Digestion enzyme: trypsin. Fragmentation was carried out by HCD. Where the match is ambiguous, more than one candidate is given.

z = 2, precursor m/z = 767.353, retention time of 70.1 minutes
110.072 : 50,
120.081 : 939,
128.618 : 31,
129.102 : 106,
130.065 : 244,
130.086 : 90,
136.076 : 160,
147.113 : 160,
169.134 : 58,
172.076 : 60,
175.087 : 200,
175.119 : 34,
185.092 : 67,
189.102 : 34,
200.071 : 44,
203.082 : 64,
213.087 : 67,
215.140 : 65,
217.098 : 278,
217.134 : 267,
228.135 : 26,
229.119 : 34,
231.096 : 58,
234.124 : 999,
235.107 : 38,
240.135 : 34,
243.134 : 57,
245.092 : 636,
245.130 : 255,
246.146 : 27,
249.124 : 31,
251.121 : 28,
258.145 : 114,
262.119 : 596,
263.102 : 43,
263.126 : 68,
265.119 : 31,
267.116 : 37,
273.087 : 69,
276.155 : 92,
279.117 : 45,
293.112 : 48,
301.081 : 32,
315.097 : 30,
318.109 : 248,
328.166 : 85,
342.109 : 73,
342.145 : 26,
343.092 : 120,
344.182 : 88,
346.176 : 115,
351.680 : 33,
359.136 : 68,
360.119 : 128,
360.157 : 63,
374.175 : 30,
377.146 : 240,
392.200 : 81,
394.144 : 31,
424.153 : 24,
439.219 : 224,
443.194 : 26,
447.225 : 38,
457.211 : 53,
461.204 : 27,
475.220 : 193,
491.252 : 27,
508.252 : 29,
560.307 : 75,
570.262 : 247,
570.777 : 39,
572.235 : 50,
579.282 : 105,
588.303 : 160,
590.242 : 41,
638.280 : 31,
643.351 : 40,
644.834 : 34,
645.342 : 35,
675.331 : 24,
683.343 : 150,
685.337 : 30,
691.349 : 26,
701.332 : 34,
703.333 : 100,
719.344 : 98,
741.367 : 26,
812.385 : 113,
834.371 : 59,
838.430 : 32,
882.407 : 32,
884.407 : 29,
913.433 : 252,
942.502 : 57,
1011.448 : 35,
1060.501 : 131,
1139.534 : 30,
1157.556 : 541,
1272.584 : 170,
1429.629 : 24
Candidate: NFDPFTELMYEK (confident)
Molecular formula: C71H100N14O22S
Explained intensity: 72%
Bond coverage: 10 of 11
Measured neutral mass: 1532.691 Da
Identified fragments: 147.11 (y1 +K), 276.16 (y2 +E), 439.22 (y3 +Y), 570.26 (y4 +M), 683.34 (y5 +L), 812.39 (y6 +E), 913.43 (y7 +T), 1060.50 (y8 +F), 1157.56 (y9 +P), 579.28 (y9++), 1272.58 (y10 +D), 262.12 (b2 +NF), 377.15 (b3 +D), 129.10 (y1-H2O), 130.09 (y1-NH3), 258.15 (y2-H2O), 1139.53 (y9-H2O), 245.09 (b2-NH3), 359.14 (b3-H2O), 360.12 (b3-NH3), 234.12 (a2), 185.09 (int DP-CO), 213.09 (int DP), 215.14 (int EL-CO), 217.13 (int PF-CO), 231.10 (int TE), 235.11 (int FD-CO), 243.13 (int EL), 245.13 (int PF), 249.12 (int FT), 263.10 (int FD), 265.12 (int YE-CO), 293.11 (int YE), 328.17 (int PFT-H2O), 344.18 (int TEL), 346.18 (int PFT), 360.16 (int FDP), 374.18 (int ELM), 424.15 (int MYE), 461.20 (int DPFT), 475.22 (int PFTE), 491.25 (int FTEL), 588.30 (int PFTEL), 719.34 (int PFTELM), 120.08 (imm F), 136.08 (imm Y)